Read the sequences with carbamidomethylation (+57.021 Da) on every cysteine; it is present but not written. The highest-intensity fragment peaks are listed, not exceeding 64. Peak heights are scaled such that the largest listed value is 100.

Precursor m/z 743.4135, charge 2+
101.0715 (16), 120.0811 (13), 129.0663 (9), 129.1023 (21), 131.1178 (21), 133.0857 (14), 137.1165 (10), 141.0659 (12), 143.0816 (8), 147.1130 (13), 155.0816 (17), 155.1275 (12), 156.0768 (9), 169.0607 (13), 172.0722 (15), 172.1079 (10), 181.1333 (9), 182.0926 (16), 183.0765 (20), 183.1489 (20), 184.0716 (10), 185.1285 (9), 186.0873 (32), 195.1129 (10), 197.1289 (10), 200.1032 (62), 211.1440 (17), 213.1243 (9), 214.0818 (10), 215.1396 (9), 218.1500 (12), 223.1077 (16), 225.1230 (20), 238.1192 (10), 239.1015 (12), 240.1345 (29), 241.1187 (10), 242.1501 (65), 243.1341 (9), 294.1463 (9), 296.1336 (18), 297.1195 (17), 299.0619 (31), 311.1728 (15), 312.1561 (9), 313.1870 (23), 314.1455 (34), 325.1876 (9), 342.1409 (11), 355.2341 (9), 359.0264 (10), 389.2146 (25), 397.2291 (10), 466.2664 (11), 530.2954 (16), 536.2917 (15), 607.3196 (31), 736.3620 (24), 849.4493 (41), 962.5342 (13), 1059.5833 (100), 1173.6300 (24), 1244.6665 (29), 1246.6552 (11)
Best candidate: LQANPILEAFGNAK
P(correct): 0.70
Competing matches: IQANPLLEAFGNAK (0.20)
Fragment ions (top candidate): 101.07 immonium Q, 120.08 immonium F, 129.10 y1-18, 147.11 y1, 218.15 y2, 225.12 b2-17, 242.15 b2, 313.19 b3, 314.15 int QAN, 325.19 int NPI, 389.21 y4, 530.30 y10(2+), 607.32 y6, 736.36 y7, 849.45 y8, 962.53 y9, 1059.58 y10, 1173.63 y11, 1244.67 y12

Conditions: In terms of species, the sample is from Homo sapiens. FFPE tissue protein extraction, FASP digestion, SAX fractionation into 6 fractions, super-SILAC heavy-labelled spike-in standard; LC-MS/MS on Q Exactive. Note that fragmentation was by HCD.